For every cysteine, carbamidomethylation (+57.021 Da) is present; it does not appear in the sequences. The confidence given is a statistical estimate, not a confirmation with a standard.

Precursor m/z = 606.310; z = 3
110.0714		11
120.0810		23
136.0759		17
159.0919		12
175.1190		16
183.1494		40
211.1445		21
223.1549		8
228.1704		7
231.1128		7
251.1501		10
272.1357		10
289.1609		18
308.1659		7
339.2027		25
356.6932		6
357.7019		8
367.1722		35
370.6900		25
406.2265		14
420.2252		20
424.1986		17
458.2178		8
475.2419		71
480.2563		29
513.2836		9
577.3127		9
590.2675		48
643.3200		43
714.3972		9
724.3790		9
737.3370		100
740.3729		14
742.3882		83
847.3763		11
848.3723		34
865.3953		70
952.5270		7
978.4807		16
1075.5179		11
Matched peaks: 175.1190 [y1], 289.1609 [y2], 475.2419 [y3], 590.2675 [y4], 737.3370 [y5], 865.3953 [y6], 978.4807 [y7], 367.1722 [b3], 480.2563 [b4], 643.3200 [b5], 742.3882 [b6], 420.2252 [b7++], 952.5270 [b8], 272.1357 [y2-NH3], 458.2178 [y3-NH3], 848.3723 [y6-NH3], 424.1986 [y6-H2O++], 724.3790 [b6-H2O], 714.3972 [a6], 183.1494 [int(PL-CO)], 211.1445 [int(PL)], 223.1549 [int(HI-CO)], 251.1501 [int(HI)], 339.2027 [int(PLQ)], 513.2836 [int(HIYV)], 110.0714 [H immonium], 120.0810 [F immonium], 136.0759 [Y immonium], 159.0919 [W immonium]
Assignment: TQHIYVPLQFDWNR
Estimated confidence: 0.99
Mods: none
Monoisotopic mass: 1815.9057 Da
Matched intensity: 87%
Cleavages seen: 11 of 13
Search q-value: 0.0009
Precursor neutral mass: 1815.908 Da
Residues whose order the peaks leave open: T1-H3

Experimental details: The enzyme used for digestion was trypsin. Analysis was carried out on Q Exactive Plus.